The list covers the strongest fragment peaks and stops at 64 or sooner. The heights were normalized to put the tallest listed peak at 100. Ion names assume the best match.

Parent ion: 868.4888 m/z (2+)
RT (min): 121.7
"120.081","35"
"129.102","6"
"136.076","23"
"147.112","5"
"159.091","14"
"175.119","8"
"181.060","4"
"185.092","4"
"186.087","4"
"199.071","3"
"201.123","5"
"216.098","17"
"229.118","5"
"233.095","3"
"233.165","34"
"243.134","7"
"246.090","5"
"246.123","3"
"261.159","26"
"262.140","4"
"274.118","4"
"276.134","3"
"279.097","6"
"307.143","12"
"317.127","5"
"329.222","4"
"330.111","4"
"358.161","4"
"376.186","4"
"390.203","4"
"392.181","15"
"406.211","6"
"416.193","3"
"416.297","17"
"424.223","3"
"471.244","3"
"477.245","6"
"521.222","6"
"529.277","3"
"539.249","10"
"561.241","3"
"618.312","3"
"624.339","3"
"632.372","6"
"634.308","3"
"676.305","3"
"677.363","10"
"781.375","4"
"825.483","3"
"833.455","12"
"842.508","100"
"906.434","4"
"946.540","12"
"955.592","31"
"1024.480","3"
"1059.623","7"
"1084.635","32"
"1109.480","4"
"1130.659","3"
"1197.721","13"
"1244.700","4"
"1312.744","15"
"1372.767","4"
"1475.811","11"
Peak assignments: y1 (175.119), y3 (416.297), y5 (632.372), y7 (842.508), y8 (955.592), y9 (1084.635), y10 (1197.721), y11 (1312.744), y12 (1475.811), b2 (261.159), b3 (424.223), b4 (539.249), b6 (781.375), y7-NH3 (825.483), b3-H2O (406.211), a2 (233.165), int(DL-CO) (201.123), int(DL) (229.118), int(LE) (243.134), int(YD) (279.097), int(DLE) (358.161), int(LYD) (392.181), int(DLEL) (471.244), int(YDLE) (521.222), immonium F (120.081), immonium Y (136.076)
Proposed peptides: {"FLYDLELPITDKIR": "secure, 99%"}
Molecular formula: C82H130N18O23 | Theoretical neutral mass: 1734.9556 Da | Explained intensity: 68% | Bond coverage: 9 of 13 | Observed mass: 1734.963 Da | Order not fixed by the main ion series: F1-L2, P8-I9, T10-D11, K12-I13
Further peaks fit a co-eluting peptide: SQFGANAILGVSLAVC[+57.0215]K, 2+, precursor 867.96. Ions: y1 (147.112), b2 (216.098), y2 (307.143), y4 (477.245), b7 (676.305), y6 (677.363), y8 (833.455), y9 (946.540), y10 (1059.623), y11 (1130.659), y12 (1244.700), y14 (1372.767)

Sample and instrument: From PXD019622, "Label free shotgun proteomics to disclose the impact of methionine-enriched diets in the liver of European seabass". The sample derives from Dicentrarchus labrax. The sample: material: liver; time: 85 days of feeding. Enzyme: trypsin. Instrument: Q Exactive.